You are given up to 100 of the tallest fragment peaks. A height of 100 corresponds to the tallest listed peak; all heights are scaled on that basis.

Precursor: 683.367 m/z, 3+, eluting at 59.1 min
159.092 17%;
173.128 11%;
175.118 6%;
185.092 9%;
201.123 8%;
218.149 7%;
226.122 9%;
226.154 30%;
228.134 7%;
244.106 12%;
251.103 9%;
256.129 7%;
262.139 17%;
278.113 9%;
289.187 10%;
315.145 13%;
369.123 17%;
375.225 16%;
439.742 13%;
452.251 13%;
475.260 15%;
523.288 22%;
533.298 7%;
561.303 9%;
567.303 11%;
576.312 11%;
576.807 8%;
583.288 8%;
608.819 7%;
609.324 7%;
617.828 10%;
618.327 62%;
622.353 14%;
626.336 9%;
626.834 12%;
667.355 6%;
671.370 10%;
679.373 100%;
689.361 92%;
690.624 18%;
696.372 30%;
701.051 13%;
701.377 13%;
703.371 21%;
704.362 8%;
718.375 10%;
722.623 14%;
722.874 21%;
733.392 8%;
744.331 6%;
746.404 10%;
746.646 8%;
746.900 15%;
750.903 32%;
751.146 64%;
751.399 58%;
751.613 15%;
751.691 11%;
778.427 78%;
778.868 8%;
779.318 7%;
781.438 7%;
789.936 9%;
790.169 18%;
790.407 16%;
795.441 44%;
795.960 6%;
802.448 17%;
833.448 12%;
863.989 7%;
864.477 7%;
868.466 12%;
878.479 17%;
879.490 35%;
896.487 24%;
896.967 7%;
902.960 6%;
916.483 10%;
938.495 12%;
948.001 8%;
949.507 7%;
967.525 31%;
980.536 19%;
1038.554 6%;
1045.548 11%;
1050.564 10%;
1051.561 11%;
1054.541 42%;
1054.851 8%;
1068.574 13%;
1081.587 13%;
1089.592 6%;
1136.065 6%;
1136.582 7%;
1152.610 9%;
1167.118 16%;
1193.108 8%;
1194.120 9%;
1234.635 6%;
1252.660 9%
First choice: unknown

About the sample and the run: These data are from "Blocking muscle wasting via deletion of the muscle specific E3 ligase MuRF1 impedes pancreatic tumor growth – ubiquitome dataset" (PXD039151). Species of origin: Mus musculus. Recorded for this sample: material: tibialis anterior muscle (pooled); extract: diGly (K-ε-GG) ubiquitin remnant peptide enrichment. The digest was prepared with trypsin. Instrument: Orbitrap Fusion Lumos; fragmentation: HCD.